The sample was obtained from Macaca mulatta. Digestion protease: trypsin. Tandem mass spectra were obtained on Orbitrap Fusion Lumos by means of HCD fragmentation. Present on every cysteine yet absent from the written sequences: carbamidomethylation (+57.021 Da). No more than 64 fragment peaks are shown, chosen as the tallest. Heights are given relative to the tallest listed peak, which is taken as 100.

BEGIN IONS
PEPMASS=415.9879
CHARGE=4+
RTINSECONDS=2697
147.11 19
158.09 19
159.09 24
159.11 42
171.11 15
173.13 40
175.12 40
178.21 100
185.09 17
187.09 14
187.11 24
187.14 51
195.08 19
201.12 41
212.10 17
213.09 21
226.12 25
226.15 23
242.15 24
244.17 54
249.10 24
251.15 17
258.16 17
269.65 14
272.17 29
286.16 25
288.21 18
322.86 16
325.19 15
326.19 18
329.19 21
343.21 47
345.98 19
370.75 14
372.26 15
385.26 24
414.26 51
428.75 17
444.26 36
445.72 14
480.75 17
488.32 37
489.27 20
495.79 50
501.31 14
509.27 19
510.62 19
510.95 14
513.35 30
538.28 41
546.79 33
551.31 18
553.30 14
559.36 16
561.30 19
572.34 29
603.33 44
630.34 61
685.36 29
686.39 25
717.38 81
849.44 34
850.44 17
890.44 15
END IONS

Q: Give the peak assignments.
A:
147.11: y1
244.17: y2
372.26: y3
501.31: y4
251.15: y4(2+)
572.34: y5
686.39: y6
849.44: y7
489.27: y8(2+)
546.79: y9(2+)
603.33: y10(2+)
242.15: b2
226.15: y2-H2O
538.28: y9-NH3(2+)
325.19: b3-H2O

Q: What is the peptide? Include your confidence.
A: IQTLLDKYNAEKPK
Reliability: 0.99

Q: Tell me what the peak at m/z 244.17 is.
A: m/z 244.17 is due to y2, that is, the last 2 residues (PK), charge 1+.

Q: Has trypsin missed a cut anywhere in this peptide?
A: 1, C-terminal to K7.

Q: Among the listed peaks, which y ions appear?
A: y1, y2, y3, y4, y5, y6, y7, y8, y9 and y10.

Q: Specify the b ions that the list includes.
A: b2.